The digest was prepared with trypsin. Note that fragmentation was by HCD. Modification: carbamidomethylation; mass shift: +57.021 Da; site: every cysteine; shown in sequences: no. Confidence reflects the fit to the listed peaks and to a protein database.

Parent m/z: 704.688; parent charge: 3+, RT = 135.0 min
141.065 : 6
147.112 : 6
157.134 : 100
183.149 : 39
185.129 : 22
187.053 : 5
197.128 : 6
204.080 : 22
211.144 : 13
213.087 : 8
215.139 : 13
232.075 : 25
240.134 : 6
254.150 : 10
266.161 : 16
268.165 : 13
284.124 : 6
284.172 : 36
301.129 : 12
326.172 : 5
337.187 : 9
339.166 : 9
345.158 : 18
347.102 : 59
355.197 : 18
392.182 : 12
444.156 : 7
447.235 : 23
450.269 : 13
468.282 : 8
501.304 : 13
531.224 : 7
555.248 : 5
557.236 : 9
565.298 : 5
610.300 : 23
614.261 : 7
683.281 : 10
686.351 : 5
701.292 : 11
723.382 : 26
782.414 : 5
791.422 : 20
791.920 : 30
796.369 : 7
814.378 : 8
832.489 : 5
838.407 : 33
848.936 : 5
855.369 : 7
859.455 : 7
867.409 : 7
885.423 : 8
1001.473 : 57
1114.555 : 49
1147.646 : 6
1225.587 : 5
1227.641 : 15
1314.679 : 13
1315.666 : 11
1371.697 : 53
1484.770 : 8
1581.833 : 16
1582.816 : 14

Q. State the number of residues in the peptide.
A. The peptide has 18 residues.

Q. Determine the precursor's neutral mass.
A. In daltons, 2111.042, from (m/z − 1.00728) × 3.

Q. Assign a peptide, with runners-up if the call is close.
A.
1. AICADPIGSILYDLYYHK (0.99)

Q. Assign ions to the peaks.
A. a2 at 157.134, int(CAD) at 347.102, y7 at 1001.473, y11 at 1371.697, y8 at 1114.555, int(PI-28) at 183.149, y2 at 284.172, y6 at 838.407, y13^2 M+1 at 791.920, y5 at 723.382, int(CA) at 232.075, y4 at 610.300, y3 at 447.235, int(CA-28) at 204.080, b2 at 185.129, y13^2 at 791.422, b3 at 345.158, int(PIGS) at 355.197, y2-18 at 266.161, y13 at 1581.833, y9 at 1227.641, int(PIG) at 268.165, int(PI) at 211.144, y10 at 1314.679, int(LYD) at 392.182, int(YH) at 301.129, int(DP) at 213.087, y12 at 1484.770, int(PIGSI) at 468.282, b9 at 885.423, b9-18 at 867.409, b5 at 531.224, int(CADP) at 444.156, int(ADP) at 284.124, y1 at 147.112, int(YDLY) at 555.248, int(DPI) at 326.172, y14^2 at 848.936, y11^2 at 686.351, y13-18^2 at 782.414